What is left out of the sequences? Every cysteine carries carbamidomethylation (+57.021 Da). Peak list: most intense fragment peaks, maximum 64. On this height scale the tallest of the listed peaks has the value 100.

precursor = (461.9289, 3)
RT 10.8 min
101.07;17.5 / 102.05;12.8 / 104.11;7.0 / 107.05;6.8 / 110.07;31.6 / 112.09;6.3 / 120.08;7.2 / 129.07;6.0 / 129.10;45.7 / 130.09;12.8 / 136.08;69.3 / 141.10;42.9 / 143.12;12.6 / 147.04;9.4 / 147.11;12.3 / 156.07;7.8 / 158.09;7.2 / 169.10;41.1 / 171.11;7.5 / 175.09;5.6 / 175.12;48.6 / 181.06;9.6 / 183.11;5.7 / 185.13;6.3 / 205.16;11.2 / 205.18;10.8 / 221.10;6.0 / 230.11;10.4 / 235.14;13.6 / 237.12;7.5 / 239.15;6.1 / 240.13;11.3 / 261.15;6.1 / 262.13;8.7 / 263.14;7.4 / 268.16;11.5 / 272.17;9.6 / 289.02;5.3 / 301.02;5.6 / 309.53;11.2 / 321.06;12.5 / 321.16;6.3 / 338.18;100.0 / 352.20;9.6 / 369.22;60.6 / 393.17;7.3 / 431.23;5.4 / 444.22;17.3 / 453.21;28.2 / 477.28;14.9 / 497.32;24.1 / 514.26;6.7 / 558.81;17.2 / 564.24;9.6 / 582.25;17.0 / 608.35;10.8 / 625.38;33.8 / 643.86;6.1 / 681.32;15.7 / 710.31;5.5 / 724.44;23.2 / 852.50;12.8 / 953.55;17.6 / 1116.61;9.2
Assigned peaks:
* 175.12 = y1 +R
* 272.17 = y2 +P
* 369.22 = y3 +P
* 497.32 = y4 +K
* 625.38 = y5 +Q
* 724.44 = y6 +V
* 852.50 = y7 +Q
* 953.55 = y8 +T
* 477.28 = y8²⁺
* 1116.61 = y9 +Y
* 558.81 = y9²⁺
* 608.35 = y10²⁺ +V
* 643.86 = y11²⁺ +A
* 169.10 = b2 +PA
* 268.16 = b3 +V
* 431.23 = b4 +Y
* 158.09 = y1-NH3
* 352.20 = y3-NH3
* 514.26 = b5-H2O
* 141.10 = a2
* 143.12 = AV-CO internal
* 171.11 = AV internal
* 230.11 = TQ internal
* 235.14 = VY-CO internal
* 263.14 = VY internal
* 393.17 = YTQ internal
* 101.07 = imm. Q
* 112.09 = imm. R-NH3
* 136.08 = imm. Y
Shortlist: {"PAVYTQVQKPPR": "99%"}
Mods: none
Calculated mass: 1382.7670 Da
Error: -1.6 ppm
Protein: Cadherin-5 (Cdh5, P55284)
Residues: 682-693
Observed mass: 1382.765 Da
Residues the ladder does not order: none

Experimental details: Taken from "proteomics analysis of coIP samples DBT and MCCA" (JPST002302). organism=Mus musculus. Experimental condition: genotype: wild type; treatment: anti-MCCA antibody pull-down. The proteins underwent trypsin digestion. Which instrument and fragmentation? Q Exactive and HCD.